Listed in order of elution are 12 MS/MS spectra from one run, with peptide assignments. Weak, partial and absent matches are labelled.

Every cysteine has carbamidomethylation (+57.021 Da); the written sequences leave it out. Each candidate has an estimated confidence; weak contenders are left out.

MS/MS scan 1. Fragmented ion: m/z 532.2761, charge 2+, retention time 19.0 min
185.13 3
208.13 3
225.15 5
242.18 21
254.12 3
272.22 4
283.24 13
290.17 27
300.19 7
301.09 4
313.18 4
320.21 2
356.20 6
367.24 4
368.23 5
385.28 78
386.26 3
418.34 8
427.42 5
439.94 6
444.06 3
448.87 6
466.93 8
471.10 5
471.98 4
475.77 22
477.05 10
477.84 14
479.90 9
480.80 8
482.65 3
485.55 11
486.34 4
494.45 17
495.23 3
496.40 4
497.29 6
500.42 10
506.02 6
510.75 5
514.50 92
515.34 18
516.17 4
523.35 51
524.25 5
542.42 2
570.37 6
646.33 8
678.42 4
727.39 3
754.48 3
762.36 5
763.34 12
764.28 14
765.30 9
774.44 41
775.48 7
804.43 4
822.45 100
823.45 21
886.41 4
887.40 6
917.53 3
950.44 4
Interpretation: LQGSM[Oxidation]LKPSS
ID confidence: 99%
Alternative assignments: n/a
Explained peaks:
- y3+, 290.17
- y4+, 418.34
- y6+, 678.42
- y8+, 822.45
- y9+, 950.44
- y9++, 475.77
- b2+, 242.18
- b4+, 386.26
- b6+, 646.33
- b7+, 774.44
- b9++, 479.90
- y3-H2O+, 272.22
- y8-H2O+, 804.43
- b2-NH3+, 225.15
- b4-H2O+, 368.23
- precursor-H2O++, 523.35
- b7+ 13C, 775.48
- y8+ 13C, 823.45

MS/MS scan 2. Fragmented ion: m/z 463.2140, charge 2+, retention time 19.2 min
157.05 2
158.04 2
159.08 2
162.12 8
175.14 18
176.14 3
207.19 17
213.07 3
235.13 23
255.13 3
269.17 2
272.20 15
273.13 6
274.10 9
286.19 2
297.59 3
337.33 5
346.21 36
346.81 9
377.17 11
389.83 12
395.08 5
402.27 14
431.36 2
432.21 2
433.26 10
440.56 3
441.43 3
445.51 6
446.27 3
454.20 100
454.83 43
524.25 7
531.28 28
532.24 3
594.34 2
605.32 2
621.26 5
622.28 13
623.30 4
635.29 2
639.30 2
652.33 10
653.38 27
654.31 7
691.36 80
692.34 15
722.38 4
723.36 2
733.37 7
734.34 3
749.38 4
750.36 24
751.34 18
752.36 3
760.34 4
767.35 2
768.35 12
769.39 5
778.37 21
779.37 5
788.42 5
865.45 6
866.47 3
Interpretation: FSCEQVR
ID confidence: 99%
Alternative assignments: n/a
Explained peaks:
- y1+, 175.14
- y2+, 274.10
- y3+, 402.27
- y4+, 531.28
- y5+, 691.36
- y5++, 346.21
- y6+, 778.37
- y6++, 389.83
- b2+, 235.13
- b3+, 395.08
- b4+, 524.25
- b5+, 652.33
- b6+, 751.34
- y1-NH3+, 158.04
- y6-H2O+, 760.34
- b3-H2O+, 377.17
- b6-H2O+, 733.37
- a2+, 207.19
- precursor-H2O++, 454.20
- y4+ 13C, 532.24
- y5+ 13C, 692.34
- b6+ 13C, 752.36
- y6+ 13C, 779.37

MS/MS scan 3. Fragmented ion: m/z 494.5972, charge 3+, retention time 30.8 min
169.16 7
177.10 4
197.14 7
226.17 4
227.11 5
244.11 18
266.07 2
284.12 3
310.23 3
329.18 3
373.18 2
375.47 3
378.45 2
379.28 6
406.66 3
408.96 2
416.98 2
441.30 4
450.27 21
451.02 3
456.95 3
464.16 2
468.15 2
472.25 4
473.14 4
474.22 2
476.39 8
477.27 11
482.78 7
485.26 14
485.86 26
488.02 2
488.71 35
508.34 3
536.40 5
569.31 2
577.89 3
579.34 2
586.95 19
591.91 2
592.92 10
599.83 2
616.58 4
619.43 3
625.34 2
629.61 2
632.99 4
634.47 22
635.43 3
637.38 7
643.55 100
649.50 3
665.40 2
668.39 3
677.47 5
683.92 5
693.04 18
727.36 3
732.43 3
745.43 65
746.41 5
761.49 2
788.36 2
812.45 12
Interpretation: PVITASYLESHHK
ID confidence: 99%
Alternative assignments: n/a
Explained peaks:
- y2+, 284.12
- y4+, 508.34
- y5+, 637.38
- y9++, 536.40
- y10++, 586.95
- y11++, 643.55
- y12++, 693.04
- b2+, 197.14
- b3+, 310.23
- b6+, 569.31
- b12++, 668.39
- y11-H2O++, 634.47
- a2+, 169.16
- precursor-H2O+++, 488.71

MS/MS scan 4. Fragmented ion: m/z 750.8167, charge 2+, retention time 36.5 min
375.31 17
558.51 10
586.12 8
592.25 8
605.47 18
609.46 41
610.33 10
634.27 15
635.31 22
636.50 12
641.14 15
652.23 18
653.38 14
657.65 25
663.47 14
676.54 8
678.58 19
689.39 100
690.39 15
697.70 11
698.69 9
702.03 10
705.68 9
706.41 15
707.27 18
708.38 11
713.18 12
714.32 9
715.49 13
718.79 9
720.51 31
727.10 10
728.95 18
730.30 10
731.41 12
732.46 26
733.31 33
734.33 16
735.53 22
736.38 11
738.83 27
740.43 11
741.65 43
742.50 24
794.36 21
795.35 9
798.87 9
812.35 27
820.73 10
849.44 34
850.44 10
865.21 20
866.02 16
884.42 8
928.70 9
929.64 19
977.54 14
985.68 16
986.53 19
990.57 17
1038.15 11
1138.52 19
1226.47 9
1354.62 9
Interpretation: GSFACQ[Deamidated]CPPGYQK
ID confidence: 95%
Alternative assignments: n/a
Explained peaks:
- y5+, 592.25
- y6+, 689.39
- y7+, 849.44
- y9+, 1138.52
- y10++, 605.47
- b6+, 652.23
- b7+, 812.35
- b11+, 1226.47
- b12+, 1354.62
- b6-H2O+, 634.27
- b6-NH3+, 635.31
- b7-H2O+, 794.36
- precursor-H2O++, 741.65
- b6-NH3+ 13C, 636.50
- y6+ 13C, 690.39
- b7-H2O+ 13C, 795.35
- y7+ 13C, 850.44

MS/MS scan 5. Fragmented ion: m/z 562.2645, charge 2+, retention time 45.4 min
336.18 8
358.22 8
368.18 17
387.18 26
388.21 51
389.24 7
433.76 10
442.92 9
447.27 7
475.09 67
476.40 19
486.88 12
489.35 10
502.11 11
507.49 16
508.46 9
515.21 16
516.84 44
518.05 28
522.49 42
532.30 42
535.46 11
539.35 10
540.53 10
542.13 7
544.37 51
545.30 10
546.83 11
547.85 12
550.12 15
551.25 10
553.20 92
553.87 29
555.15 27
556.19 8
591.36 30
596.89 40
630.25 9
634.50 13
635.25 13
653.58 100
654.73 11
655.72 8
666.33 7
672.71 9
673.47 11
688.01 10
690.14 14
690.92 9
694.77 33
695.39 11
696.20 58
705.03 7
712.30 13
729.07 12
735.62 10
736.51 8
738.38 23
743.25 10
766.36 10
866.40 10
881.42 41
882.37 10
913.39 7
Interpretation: LEDMQNAFR
ID confidence: 50%
Alternative assignments: n/a
Explained peaks:
- y6+, 766.36
- y7+, 881.42
- b3+, 358.22
- b4+, 489.35
- precursor-H2O++, 553.20
- y7+ 13C, 882.37

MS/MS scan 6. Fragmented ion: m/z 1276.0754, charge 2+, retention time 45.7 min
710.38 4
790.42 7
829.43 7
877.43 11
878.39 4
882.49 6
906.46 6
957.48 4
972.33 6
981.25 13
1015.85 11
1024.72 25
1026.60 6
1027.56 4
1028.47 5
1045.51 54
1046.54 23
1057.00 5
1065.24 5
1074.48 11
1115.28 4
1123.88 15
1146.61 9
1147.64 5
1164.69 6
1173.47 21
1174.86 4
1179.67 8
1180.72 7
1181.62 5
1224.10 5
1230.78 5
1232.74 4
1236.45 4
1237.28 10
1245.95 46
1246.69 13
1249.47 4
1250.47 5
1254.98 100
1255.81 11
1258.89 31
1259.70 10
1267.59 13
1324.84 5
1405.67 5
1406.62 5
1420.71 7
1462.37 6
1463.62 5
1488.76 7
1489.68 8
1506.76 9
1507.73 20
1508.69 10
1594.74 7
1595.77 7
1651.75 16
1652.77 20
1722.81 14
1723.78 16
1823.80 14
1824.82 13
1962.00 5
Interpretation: [Carbamyl]-YVVVSHTAGSSCNTPASCQQQAR
ID confidence: 85%
Alternative assignments: n/a
Explained peaks:
- y6+, 790.42
- y7+, 877.43
- y9+, 1045.51
- y10+, 1146.61
- y12+, 1420.71
- y13+, 1507.73
- y14+, 1594.74
- y15+, 1651.75
- y16+, 1722.81
- y17+, 1823.80
- y18++, 981.25
- y19++, 1024.72
- y21++, 1123.88
- y22++, 1173.47
- b7+, 829.43
- b9+, 957.48
- b13+, 1405.67
- b14+, 1506.76
- y9-NH3+, 1028.47
- b6-H2O+, 710.38
- b8-H2O+, 882.49
- b10-H2O+, 1026.60
- b14-H2O+, 1488.76
- y7+ 13C, 878.39
- y9+ 13C, 1046.54
- y10+ 13C, 1147.64
- b13+ 13C, 1406.62
- y13+ 13C, 1508.69
- y14+ 13C, 1595.77
- y15+ 13C, 1652.77
- y16+ 13C, 1723.78
- y17+ 13C, 1824.82

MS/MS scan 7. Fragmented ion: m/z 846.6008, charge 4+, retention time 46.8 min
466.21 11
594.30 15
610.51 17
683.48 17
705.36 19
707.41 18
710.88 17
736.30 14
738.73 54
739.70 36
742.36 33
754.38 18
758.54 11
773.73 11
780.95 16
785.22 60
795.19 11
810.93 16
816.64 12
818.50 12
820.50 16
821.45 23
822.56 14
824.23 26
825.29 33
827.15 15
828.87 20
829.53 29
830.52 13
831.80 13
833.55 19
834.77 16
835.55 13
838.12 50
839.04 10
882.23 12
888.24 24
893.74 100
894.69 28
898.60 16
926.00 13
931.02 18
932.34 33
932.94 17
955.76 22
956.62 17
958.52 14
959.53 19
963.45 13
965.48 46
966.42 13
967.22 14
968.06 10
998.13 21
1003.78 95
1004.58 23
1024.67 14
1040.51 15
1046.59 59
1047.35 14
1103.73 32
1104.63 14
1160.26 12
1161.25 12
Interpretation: SCKDVDECALGTHN[Deamidated]CSEAETCHNIQGSFR
ID confidence: 55%
Alternative assignments: SCKDVDECALGTHNCSEAETCHN[Deamidated]IQGSFR, probability 35%
Explained peaks for the first candidate:
- y4+, 466.21
- y5+, 594.30
- y6+, 707.41
- y7+, 821.45
- y8+, 958.52
- y14++, 818.50
- y15++, 898.60
- y17++, 1024.67
- y19++, 1103.73
- y20++, 1160.26
- y23+++, 893.74
- y24+++, 932.34
- y25+++, 965.48
- y26+++, 1003.78
- b6+, 705.36
- y7+ 13C, 822.56

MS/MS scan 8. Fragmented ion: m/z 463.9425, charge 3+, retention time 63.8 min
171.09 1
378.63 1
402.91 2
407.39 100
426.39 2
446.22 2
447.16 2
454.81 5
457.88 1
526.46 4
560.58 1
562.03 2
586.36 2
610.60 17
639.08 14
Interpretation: LGPAVRPLPWQR
ID confidence: 90%
Alternative assignments: n/a
Explained peaks:
- y4+, 586.36
- y8++, 526.46
- y9++, 562.03
- y10++, 610.60
- y10+++, 407.39
- y11++, 639.08
- y11+++, 426.39
- b2+, 171.09
- b8++, 402.91

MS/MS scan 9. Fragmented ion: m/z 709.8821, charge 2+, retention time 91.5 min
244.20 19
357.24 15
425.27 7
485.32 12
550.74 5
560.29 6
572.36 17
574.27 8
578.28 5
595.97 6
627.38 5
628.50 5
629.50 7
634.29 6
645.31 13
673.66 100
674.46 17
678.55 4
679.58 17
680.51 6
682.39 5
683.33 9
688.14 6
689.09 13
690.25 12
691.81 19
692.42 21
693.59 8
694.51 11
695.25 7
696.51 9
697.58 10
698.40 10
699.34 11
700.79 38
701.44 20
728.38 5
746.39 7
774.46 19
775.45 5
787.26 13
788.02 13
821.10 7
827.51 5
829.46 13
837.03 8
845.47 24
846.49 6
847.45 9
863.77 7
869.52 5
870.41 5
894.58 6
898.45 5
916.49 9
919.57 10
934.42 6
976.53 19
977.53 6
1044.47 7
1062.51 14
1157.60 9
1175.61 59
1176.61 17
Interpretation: N[Deamidated]LTLMATTSQLPK
ID confidence: 99%
Alternative assignments: n/a
Explained peaks:
- y2+, 244.20
- y3+, 357.24
- y4+, 485.32
- y5+, 572.36
- y7+, 774.46
- y8+, 845.47
- y9+, 976.53
- y11++, 595.97
- b5+, 574.27
- b6+, 645.31
- b7+, 746.39
- b8+, 847.45
- b9+, 934.42
- b10+, 1062.51
- b11+, 1175.61
- y8-H2O+, 827.51
- b4-H2O+, 425.27
- b6-H2O+, 627.38
- b7-H2O+, 728.38
- b8-H2O+, 829.46
- b9-H2O+, 916.49
- b10-H2O+, 1044.47
- b11-H2O+, 1157.60
- precursor-H2O++, 700.79
- y7+ 13C, 775.45
- y8+ 13C, 846.49
- y9+ 13C, 977.53
- b11+ 13C, 1176.61

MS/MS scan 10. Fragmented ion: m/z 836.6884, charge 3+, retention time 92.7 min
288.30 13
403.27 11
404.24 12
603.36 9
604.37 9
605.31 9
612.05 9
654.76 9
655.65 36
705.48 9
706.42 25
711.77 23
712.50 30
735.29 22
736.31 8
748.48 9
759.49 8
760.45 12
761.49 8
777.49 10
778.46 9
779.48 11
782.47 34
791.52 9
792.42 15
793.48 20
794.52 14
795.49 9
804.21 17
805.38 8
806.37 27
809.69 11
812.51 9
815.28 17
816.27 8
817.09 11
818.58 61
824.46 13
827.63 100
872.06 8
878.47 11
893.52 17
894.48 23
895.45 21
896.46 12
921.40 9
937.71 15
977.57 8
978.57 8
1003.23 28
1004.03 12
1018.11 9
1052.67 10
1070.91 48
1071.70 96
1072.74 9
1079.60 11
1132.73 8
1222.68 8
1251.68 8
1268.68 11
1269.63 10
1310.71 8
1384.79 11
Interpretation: ENCVMMLHTGLWNDAPCDSEK with an M+1 precursor
ID confidence: 99%
Alternative assignments: n/a
Explained peaks:
- y6+, 735.29
- y7+, 806.37
- y8+, 921.40
- y14++, 815.28
- y15++, 872.06
- y16++, 937.71
- y17++, 1003.23
- y18++, 1052.67
- y19++, 1132.73
- b3+, 404.24
- b7+, 878.47
- y6+ 13C, 736.31

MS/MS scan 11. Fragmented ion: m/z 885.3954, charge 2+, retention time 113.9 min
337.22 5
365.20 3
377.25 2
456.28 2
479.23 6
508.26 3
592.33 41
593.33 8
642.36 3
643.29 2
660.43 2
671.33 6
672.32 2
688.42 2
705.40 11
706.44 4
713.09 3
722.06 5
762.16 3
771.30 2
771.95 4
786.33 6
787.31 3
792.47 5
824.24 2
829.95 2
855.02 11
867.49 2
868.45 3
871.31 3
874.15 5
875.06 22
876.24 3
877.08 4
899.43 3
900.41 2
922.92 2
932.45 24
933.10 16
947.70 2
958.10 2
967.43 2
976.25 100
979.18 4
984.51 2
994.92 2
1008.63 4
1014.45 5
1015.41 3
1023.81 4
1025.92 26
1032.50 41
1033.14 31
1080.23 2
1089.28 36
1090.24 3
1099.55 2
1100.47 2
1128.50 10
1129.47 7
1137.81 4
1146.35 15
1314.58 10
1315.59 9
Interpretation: LDVQWNDLDYMDSR
ID confidence: 90%
Alternative assignments: n/a
Explained peaks:
- y3+, 377.25
- y4+, 508.26
- y5+, 671.33
- y6+, 786.33
- y7+, 899.43
- y8+, 1014.45
- y9+, 1128.50
- y10+, 1314.58
- b4+, 456.28
- b5+, 642.36
- b7+, 871.31
- b8+, 984.51
- b9+, 1099.55
- y5+ 13C, 672.32
- y6+ 13C, 787.31
- y7+ 13C, 900.41
- y8+ 13C, 1015.41
- b9+ 13C, 1100.47
- y9+ 13C, 1129.47
- y10+ 13C, 1315.59

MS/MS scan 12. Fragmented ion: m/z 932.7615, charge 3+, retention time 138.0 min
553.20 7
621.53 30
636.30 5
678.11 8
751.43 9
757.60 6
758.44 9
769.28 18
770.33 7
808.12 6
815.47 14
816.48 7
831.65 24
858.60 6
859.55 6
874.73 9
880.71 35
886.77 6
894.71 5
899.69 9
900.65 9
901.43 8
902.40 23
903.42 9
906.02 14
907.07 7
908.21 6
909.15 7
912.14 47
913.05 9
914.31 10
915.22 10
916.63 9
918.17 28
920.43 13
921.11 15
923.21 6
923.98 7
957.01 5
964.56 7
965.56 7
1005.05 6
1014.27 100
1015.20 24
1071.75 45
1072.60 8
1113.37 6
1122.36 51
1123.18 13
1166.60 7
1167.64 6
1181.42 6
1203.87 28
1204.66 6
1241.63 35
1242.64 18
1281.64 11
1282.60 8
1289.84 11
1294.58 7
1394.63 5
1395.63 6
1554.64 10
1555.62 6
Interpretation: CGGN[Deamidated]YTDPEGELFLPELSGPFTHTR with an M+1 precursor
ID confidence: 90%
Alternative assignments: n/a
Explained peaks:
- y6+, 758.44
- y7+, 815.47
- y8+, 902.40
- y11+, 1241.63
- y11++, 621.53
- y12++, 678.11
- y13++, 751.43
- y14++, 808.12
- y18++, 1014.27
- y19++, 1071.75
- y20++, 1122.36
- y21++, 1203.87
- y23++, 1289.84
- b5+, 553.20
- b7+, 769.28
- b11+, 1181.42
- b12+, 1294.58
- b14+, 1554.64
- y18-H2O++, 1005.05
- b6-H2O+, 636.30
- b7+ 13C, 770.33
- y7+ 13C, 816.48
- y8+ 13C, 903.42
- y11+ 13C, 1242.64
- b14+ 13C, 1555.62

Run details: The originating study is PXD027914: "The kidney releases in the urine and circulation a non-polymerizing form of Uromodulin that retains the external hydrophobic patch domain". Organism: Homo sapiens. Enzyme used for proteolysis: trypsin. The fragmentation method was CID. Expect fragment mass errors of up to 0.5 m/z.